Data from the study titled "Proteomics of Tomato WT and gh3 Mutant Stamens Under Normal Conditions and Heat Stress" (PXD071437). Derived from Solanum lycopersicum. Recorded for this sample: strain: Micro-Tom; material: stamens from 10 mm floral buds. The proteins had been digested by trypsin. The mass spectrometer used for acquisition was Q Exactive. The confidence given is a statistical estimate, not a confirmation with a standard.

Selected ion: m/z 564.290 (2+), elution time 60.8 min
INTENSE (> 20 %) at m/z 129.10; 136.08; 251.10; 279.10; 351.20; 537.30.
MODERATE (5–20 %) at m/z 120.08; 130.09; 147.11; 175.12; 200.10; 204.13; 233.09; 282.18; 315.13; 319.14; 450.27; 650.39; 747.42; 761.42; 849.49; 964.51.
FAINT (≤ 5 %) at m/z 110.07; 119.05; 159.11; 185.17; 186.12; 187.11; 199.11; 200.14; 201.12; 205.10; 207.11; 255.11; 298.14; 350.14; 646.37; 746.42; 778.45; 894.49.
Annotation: immonium Y at 136.08; b2 at 279.10; y3 at 351.20; a2 at 251.10; y5 at 537.30; y1-18 at 129.10; y2 at 204.13; y6 at 650.39; immonium F at 120.08; y1 at 147.11; int. AQ at 200.10; y8 at 849.49; y9 at 964.51; y4 at 450.27; int. DAQ at 315.13; y1-17 at 130.09; y7-17 at 761.42; y2-18 at 186.12; y7 at 778.45; b3 at 350.14; y2-17 at 187.11; int. IS at 201.12; int. FG at 205.10
Putative IDs:
* YDAQISVFGK - 0.99
PTMs: none | Chemical formula: C52H78N12O16 | Matched intensity: 82% | Bond coverage: 9 of 9 | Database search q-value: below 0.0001 | Species: Solanum lycopersicum | Neutral mass: 1126.565 Da